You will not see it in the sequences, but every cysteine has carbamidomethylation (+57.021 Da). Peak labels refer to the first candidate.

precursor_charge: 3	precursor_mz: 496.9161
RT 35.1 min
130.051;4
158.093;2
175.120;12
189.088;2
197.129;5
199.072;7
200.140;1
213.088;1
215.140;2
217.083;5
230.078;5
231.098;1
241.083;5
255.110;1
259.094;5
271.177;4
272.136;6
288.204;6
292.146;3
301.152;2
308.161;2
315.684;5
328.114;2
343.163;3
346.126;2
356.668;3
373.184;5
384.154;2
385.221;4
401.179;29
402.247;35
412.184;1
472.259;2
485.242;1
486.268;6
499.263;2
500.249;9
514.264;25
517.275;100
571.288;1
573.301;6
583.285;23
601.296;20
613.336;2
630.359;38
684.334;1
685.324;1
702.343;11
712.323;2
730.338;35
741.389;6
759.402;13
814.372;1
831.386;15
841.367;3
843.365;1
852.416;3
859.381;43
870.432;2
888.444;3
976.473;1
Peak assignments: 517.28 is y4+, 859.38 is b7+, 630.36 is y5+, 730.34 is b6+, 402.25 is y3+, 401.18 is b3+, 514.26 is b4+, 583.29 is b5-H2O+, 601.30 is b5+, 831.39 is a7+, 759.40 is y6+, 175.12 is y1+, 702.34 is a6+, 500.25 is y4-NH3+, 199.07 is int. SE-H2O, 272.14 is b2+, 486.27 is a4+, 573.30 is a5+, 288.20 is y2+, 741.39 is y6-H2O+, 230.08 is int. N(+0.98)N, 373.18 is a3+, 217.08 is int. SE, 241.08 is int. EE-H2O, 315.68 is y5++, 259.09 is int. EE, 385.22 is y3-NH3+, 271.18 is y2-NH3+, 292.15 is b5-H2O++, 841.37 is b7-H2O+, 888.44 is y7+, 343.16 is int. IN(+0.98)N, 356.67 is b6-H2O++, 712.32 is b6-H2O+, 301.15 is b5++, 346.13 is int. SEE, 499.26 is y4-H2O+, 870.43 is y7-H2O+, 189.09 is int. SE-CO, 328.11 is int. SEE-H2O, 384.15 is b3-NH3+, 613.34 is y5-NH3+, 158.09 is y1-NH3+, 255.11 is b2-NH3+, 231.10 is int. EE-CO
Rank 1: RDELSEEIN(+0.98)NLR 0.98
Molecular formula: C60H101N19O25; Error: +3.3 ppm; Protein: Retrotransposon-derived protein PEG10 (PEG10, Q86TG7); Position in protein: 6-17; Residues whose order the peaks leave open: R1-D2

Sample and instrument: The biological source of the sample is Homo sapiens. Protein cleavage by trypsin. The fragments were produced by HCD.